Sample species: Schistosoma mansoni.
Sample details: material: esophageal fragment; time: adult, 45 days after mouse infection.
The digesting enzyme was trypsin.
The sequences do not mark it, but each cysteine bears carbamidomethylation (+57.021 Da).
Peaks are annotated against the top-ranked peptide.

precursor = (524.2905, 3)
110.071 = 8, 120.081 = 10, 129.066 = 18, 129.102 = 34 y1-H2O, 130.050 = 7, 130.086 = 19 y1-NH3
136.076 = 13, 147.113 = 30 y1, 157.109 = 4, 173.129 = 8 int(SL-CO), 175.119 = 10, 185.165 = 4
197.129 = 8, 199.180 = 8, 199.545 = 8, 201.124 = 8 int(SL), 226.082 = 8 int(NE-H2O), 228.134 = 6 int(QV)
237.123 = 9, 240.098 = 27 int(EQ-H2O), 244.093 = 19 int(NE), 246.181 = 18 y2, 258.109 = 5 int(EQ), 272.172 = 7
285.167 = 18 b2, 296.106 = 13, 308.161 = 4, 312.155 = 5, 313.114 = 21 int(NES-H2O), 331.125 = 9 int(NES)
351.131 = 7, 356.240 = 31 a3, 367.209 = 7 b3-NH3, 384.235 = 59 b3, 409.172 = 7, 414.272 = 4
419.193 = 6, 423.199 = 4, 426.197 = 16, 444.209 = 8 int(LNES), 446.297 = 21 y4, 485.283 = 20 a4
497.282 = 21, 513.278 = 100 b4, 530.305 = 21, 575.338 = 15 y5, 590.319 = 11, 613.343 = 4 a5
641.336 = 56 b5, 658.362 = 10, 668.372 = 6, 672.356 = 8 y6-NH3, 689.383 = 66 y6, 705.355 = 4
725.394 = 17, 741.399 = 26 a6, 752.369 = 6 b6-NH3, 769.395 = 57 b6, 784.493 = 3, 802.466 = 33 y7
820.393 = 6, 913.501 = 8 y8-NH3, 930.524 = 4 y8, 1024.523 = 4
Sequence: RQVEQQLNESLVK
ID confidence: 99%
Calculated mass: 1569.8475 Da
Error: +1.4 ppm
Bonds covered: 10 of 12
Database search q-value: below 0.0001
Observed mass: 1569.850 Da